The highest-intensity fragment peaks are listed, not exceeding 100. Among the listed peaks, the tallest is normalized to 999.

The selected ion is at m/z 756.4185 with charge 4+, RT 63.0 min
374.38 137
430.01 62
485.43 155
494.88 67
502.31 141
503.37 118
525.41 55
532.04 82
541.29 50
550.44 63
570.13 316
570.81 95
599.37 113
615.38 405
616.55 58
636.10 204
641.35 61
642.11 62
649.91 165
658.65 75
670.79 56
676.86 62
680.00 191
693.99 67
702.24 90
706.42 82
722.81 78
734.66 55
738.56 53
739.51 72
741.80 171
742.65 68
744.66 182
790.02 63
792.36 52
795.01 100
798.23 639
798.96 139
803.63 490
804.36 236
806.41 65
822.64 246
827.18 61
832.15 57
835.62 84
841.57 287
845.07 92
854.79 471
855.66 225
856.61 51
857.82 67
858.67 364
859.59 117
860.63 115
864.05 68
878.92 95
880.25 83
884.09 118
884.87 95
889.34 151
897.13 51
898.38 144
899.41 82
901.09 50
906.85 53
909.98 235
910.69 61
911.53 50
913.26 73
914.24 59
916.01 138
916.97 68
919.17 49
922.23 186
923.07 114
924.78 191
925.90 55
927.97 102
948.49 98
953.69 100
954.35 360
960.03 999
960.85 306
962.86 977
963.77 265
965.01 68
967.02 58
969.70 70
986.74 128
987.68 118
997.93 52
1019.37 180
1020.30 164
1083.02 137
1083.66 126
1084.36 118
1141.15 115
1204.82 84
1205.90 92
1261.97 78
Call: LAGGKLVLSKEGAEQIISEIQNQ[+0.9840]LQNLK
Probability: 65%
Other possibilities: LAGGKLVLSKEGAEQIISEIQN[+0.9840]QLQNLK - 15%; LAGGKLVLSKEGAEQIISEIQNQLQ[+0.9840]NLK - 10%
Same sequence; the site is what is uncertain.
Protein: Transition state regulatory protein AbrB (abrB, P08874) | Protein positions: 69-96 | Taxon: Bacillus subtilis
Interpreted peaks (best match): {"y3": 374.38, "y4-NH3": 485.43, "y4": 502.31, "b17 3+": 570.13, "y5": 615.38, "y5 isotope": 616.55, "b8-H2O": 734.66, "b15 2+": 741.80, "y6": 744.66, "b16 2+": 798.23, "b23 3+": 803.63, "y14 2+": 835.62, "y7-NH3 or b24 3+": 841.57, "b17 2+": 854.79, "y7": 858.67, "y7 isotope": 859.59, "b18-H2O 2+": 889.34, "b18 2+": 898.38, "b19 2+": 962.86, "y8-NH3": 969.70, "y8": 986.74, "b20 2+": 1019.37, "b23 2+": 1204.82}

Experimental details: The sample was prepared from Bacillus subtilis subsp. subtilis str. 168. Sample details: strain: 168 trp+; material: cells (intracellular proteins); extract: Arg-C digest; method: LTQ Orbitrap Elite, CID. The technique used to fragment the peptides was CID. Fragments were measured at unit resolution, so match them within 0.5 m/z.